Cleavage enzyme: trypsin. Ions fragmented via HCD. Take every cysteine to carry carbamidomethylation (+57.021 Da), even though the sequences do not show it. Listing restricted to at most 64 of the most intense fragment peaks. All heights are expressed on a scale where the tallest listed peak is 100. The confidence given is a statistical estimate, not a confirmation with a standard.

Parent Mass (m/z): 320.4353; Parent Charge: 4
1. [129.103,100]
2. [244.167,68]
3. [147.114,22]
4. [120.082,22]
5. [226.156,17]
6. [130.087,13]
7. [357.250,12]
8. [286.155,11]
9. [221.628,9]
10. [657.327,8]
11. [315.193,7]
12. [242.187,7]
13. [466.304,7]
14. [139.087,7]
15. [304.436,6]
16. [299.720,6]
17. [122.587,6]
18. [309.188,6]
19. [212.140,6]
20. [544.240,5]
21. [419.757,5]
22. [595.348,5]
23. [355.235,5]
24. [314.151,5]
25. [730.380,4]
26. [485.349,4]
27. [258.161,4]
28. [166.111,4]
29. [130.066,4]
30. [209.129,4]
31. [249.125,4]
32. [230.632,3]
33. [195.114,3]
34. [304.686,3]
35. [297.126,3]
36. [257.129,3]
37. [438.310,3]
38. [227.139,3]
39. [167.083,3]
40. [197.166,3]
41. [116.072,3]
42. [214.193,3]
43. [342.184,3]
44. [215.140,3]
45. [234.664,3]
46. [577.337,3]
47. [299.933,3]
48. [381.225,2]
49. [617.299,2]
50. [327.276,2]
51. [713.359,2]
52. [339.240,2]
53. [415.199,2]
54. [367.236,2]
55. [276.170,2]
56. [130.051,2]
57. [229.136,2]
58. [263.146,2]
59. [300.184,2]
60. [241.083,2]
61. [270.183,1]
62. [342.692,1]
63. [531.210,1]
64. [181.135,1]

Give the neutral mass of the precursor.
1277.712 Da, i.e. (m/z − 1.00728) × 4.

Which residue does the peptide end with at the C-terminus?
The residue is lysine (K).

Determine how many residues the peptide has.
10 amino acid residues.

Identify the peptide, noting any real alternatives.
M(+15.99)KFEELKIPK
How sure: near certain, 99%

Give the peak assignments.
ion	m/z
y1+	147.114
y2+	244.167
y2++	122.587
y3+	357.250
y4+	485.349
y5++	299.720
y1-H2O+	129.103
y1-NH3+	130.087
y2-H2O+	226.156
y2-NH3+	227.139
y3-H2O+	339.240
y4-NH3++	234.664
y6-H2O++	355.235
y7-H2O++	419.757
b2-CH4SO+	212.140
b5-CH4SO+	617.299
b6-CH4SO+	730.380
prec-CH4SO++++	304.436
immonium F	120.082
prec-CH4SO++++ isotope	304.686

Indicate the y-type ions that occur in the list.
y1, y2, y3, y4 and y5.

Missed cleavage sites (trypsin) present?
2, on the C-terminal side of K2 and K7.

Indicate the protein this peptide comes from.
Ubiquitin domain-containing protein 2 (UBTD2, Q8WUN7), residues 205 to 214.